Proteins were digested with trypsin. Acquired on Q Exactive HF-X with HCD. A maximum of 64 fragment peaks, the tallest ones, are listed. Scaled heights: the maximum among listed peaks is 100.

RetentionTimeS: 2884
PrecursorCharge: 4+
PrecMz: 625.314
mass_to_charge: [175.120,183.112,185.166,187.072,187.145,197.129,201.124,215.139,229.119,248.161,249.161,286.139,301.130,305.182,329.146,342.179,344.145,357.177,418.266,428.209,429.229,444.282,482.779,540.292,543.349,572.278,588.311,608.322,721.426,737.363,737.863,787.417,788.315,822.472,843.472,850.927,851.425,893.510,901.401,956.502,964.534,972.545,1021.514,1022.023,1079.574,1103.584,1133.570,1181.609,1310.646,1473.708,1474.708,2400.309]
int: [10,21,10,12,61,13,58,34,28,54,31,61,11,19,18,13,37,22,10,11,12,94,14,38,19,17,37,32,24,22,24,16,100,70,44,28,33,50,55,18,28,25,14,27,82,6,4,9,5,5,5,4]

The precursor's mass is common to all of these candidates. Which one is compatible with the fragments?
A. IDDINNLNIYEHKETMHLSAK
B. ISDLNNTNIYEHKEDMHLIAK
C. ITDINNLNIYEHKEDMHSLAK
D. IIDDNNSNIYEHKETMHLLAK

It is A, IDDINNLNIYEHKETMHLSAK. Matched fragment ions of the b and y series: 11 for A, 3 for B, 3 for C and 1 for D.

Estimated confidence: secure
Assigned peaks: 305.182 (y3) | 418.266 (y4) | 787.417 (y7) | 1181.609 (y10) | 1310.646 (y11) | 1473.708 (y12) | 737.363 (y12^2) | 850.927 (y14^2) | 1021.514 (y17^2) | 229.119 (b2) | 344.145 (b3) | 201.124 (a2) | 737.863 (y12^2+i) | 851.425 (y14^2+i) | 1022.023 (y17^2+i) | 1474.708 (y12+i)
Likely also present: GRGSAEDDLKNWVPVTK, charge 3, m/z 624.66; its peaks: 248.161 (y2) | 444.282 (y4) | 543.349 (y5) | 788.315 (b8) | 843.472 (y7) | 901.401 (b9)